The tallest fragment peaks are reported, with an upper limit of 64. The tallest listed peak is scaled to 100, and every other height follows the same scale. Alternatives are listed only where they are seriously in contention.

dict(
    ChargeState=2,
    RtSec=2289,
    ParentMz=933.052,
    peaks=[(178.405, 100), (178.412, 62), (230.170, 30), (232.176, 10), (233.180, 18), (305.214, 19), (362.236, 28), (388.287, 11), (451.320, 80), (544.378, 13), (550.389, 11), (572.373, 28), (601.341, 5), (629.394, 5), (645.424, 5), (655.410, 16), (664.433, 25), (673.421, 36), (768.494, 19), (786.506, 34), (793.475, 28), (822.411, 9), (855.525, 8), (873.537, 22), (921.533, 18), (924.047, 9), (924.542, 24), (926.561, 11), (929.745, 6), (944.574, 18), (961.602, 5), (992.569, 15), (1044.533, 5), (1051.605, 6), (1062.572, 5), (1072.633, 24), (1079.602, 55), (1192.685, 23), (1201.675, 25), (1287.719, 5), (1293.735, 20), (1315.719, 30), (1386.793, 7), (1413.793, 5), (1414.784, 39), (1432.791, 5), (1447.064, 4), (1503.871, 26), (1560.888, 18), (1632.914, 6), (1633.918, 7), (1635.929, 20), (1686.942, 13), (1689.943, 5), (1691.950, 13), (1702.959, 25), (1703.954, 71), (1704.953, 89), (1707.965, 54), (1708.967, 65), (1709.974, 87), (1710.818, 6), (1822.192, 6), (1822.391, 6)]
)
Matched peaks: {"y1 +K[+304.2071]": 451.320, "y2 +V": 550.389, "y3 +N": 664.433, "y4 +E": 793.475, "y5 +Q": 921.533, "y6 +A": 992.569, "y7 +S": 1079.602, "y8 +I": 1192.685, "y9 +T": 1293.735, "y11 +PL": 1503.871, "b1 +[+304.2071]-G": 362.236, "b3 +PL": 572.373, "b4 +T": 673.421, "b5 +I": 786.506, "b6 +S": 873.537, "b7 +A": 944.574, "b8 +Q": 1072.633, "b9 +E": 1201.675, "b10 +N": 1315.719, "b11 +V": 1414.784, "y7-NH3": 1062.572, "b4-H2O": 655.410, "b5-H2O": 768.494, "b6-H2O": 855.525, "b7-H2O": 926.561, "a3": 544.378, "a4": 645.424, "a10": 1287.719, "a11": 1386.793, "precursor-H2O^2": 924.047, "precursor-NH3^2": 924.542, "intact tag": 305.214}
Sequences that fit:
- [+304.2071]-GPLTISAQENVK[+304.2071] (99%)
Molecular formula: C70[13C]14H143N17[15N]4O25; Monoisotopic mass: 1864.0915 Da; Explained intensity: 48%; Source protein: Intersectin-1 (ITSN1, Q15811); Protein positions: 730-741; Observed mass: 1864.089 Da; Residues the ladder does not order: P2-L3

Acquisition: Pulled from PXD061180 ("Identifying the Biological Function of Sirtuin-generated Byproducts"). The sample material stems from Homo sapiens. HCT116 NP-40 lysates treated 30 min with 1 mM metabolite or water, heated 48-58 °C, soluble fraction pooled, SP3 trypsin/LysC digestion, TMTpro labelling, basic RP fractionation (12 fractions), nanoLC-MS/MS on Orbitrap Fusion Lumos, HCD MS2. Sample conditions: strain: HCT116; material: cell lysate; extract: soluble fraction after 48-58 °C heat gradient; multiplexed treatments: water control, O-acetyl-ADP-ribose, ADP-ribose, nicotinamide, NAD, AMP (1 mM each). The digesting enzyme was trypsin. Fragmentation: HCD; instrument: Orbitrap Fusion Lumos.